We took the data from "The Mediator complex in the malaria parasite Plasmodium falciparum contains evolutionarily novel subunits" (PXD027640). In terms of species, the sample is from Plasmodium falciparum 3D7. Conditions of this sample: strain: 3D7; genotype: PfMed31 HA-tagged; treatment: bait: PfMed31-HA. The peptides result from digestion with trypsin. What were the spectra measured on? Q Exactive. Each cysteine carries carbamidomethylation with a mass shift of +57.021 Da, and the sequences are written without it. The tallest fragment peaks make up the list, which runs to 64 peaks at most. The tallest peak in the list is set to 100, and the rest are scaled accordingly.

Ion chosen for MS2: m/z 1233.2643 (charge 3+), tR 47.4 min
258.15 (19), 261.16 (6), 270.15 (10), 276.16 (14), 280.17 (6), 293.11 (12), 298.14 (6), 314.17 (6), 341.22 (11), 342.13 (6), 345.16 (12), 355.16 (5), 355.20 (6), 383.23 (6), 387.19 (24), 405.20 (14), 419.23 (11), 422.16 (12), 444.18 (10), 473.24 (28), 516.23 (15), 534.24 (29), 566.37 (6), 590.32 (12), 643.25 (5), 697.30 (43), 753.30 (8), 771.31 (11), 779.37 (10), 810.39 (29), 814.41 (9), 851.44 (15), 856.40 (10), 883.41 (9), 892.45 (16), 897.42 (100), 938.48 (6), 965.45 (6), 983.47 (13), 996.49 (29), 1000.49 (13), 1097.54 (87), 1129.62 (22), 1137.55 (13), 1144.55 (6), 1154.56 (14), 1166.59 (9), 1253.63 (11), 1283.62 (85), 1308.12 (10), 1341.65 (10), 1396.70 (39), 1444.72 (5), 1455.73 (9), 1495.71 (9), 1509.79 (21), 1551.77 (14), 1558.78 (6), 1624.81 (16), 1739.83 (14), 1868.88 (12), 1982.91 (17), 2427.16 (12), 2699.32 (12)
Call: WGTGSGNQLVTAVTTNKNEDDLLWTVSLYEEEK
Probability correct: 99%
Modifications: none; Formula: C162H249N41O58; Theoretical neutral mass: 3696.7795 Da; Neutral mass: 3696.771 Da
Fragment annotation: 258.15 y2-H2O+; 276.16 y2+; 293.11 int(YE); 341.22 int(QLV); 345.16 b3+; 387.19 y3-H2O+; 405.20 y3+; 422.16 int(YEE); 516.23 y4-H2O+; 534.24 y4+; 643.25 b7-NH3+; 697.30 y5+; 771.31 b8-NH3+; 810.39 y6+; 883.41 b9-H2O+; 897.42 y7+; 983.47 b10-NH3+; 996.49 y8+; 1000.49 b10+; 1097.54 y9+; 1154.56 b12-H2O+; 1253.63 b13-H2O+; 1283.62 y10+; 1396.70 y11+; 1444.72 b27++; 1455.73 y25++; 1509.79 y12+; 1624.81 y13+; 1739.83 y14+; 1868.88 y15+; 2427.16 y20+